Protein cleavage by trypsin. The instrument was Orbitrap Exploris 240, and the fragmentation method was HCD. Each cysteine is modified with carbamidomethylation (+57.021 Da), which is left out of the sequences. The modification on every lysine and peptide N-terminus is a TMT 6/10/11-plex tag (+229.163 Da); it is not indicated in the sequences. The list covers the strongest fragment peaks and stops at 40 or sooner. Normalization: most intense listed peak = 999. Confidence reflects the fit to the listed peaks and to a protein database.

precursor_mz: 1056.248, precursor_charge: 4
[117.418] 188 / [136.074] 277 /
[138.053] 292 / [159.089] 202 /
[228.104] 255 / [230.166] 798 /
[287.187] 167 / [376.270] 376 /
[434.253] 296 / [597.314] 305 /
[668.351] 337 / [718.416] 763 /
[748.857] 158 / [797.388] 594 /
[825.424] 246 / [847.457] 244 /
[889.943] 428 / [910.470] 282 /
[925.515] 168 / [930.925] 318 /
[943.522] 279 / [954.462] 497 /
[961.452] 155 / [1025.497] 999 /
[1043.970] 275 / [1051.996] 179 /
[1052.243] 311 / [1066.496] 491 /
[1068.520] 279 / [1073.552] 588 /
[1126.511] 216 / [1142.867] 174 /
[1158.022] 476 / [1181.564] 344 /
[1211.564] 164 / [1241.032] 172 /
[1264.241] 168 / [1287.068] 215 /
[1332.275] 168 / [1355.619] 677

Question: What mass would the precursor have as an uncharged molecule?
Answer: (m/z − 1.00728) × 4 = 4220.963 Da.

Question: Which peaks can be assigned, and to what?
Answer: 376.270 y1 +K; 718.416 y5; 847.457 y6 +E; 1073.552 y8 +PE; 825.424 y13++; 889.943 y14++ +E; 954.462 y15++ +E; 1068.520 y17++ +LD; 1181.564 y19++ +PE; 961.452 y23+++; 1066.496 y25+++ +WE; 287.187 b1 +G; 434.253 b2 +F; 597.314 b3 +Y; 668.351 b4 +A; 797.388 b5 +E; 910.470 b6 +I; 1025.497 b7 +D; 1211.564 b8 +W; 748.857 b10++ +ER; 930.925 b13++ +YNS; 1043.970 b15++ +PE; 1158.022 b17++ +LD; 1287.068 b19++ +EE; 1051.996 parent-NH3++++; 136.074 imm. Y; 159.089 imm. W; 230.166 whole tag; 1052.243 parent-NH3++++ M+1

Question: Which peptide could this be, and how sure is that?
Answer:
1. GFYAEIDWERYNSPELDEEGYSIRPEEPGSTK (near certain, 99%)

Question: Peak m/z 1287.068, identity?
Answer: m/z 1287.068 is identified as b19++, representing the first 19 residues (GFYAEIDWERYNSPELDEE), charge 2+.

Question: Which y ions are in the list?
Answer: y1, y5, y6, y8, y13, y14, y15, y17, y19, y23 and y25.

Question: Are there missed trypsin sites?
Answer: 1, located after R10.

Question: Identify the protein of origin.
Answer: SH3-containing GRB2-like protein 3-interacting protein 1 (Sgip1, Q8VD37), residues 66 to 97.